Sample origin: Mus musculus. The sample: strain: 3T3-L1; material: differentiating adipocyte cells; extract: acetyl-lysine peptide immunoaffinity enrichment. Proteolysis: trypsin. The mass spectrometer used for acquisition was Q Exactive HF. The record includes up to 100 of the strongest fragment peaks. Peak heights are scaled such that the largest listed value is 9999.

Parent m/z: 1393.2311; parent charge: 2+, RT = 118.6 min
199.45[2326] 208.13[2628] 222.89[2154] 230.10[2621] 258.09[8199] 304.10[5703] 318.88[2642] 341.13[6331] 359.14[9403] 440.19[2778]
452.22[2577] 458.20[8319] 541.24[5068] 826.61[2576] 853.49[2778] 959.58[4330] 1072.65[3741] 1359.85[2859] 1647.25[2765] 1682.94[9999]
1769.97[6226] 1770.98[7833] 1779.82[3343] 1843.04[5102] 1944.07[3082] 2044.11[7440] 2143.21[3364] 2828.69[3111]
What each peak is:
| m/z | ion |
|---|---|
| 959.58 | y8 |
| 1072.65 | y9 |
| 1682.94 | y15 |
| 1769.97 | y16 |
| 1770.98 | y16 13C |
Best hit: GEVPC(+57.02)TVTTASPLDDAVLSELKTVLK(+42.01)
P(correct): 0.50
Next best: GEVPC(+57.02)TVTTASPLDDAVLSELK(+42.01)TVLK (prob. 0.10)
Same sequence; the site is what is uncertain.